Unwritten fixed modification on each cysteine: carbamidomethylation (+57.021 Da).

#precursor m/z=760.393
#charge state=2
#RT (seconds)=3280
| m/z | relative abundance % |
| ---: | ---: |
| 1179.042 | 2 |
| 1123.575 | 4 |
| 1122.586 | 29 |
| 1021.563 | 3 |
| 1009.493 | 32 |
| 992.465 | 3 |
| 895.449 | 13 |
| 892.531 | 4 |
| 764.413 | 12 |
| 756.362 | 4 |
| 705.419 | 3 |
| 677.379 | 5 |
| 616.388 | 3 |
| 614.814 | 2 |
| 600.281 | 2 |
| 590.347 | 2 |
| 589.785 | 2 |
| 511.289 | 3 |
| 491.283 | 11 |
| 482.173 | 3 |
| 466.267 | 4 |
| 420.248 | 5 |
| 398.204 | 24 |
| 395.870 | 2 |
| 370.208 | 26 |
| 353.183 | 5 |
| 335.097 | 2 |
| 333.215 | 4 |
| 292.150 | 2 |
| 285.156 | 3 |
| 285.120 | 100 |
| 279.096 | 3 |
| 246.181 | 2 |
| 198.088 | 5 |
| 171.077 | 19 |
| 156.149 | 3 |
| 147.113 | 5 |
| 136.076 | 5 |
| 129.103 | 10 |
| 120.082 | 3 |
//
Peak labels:
- y1-18, 129.103
- y1, 147.113
- b2, 171.077
- y2, 246.181
- b3, 285.120
- int(GNI), 285.156
- y3, 333.215
- a4, 370.208
- b4, 398.204
- y4, 420.248
- y5, 491.283
- b5, 511.289
- y6, 590.347
- y7, 677.379
- b7, 756.362
- y8, 764.413
- y9, 895.449
- y10-17, 992.465
- y10, 1009.493
- y11, 1122.586
Candidates: {"(+26.02)-SGNIINMSSVASSVK": "probable, 85%"}
Modifications: an acetaldehyde adduct on the N-terminus | Calculated mass: 1518.7712 Da | Intensity explained: 83% | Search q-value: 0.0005 | Protein match: Dehydrogenase/reductase SDR family member 6 (BDH2, Q9BUT1)

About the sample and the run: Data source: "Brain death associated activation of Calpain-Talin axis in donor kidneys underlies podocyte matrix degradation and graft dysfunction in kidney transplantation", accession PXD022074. The sample was prepared from Homo sapiens. Recorded for this sample: run type: fraction series; material: kidney cortex biopsy, pooled; fraction: gel slice 19. Digestion was done with trypsin. The mass spectrometer used for acquisition was Q Exactive HF.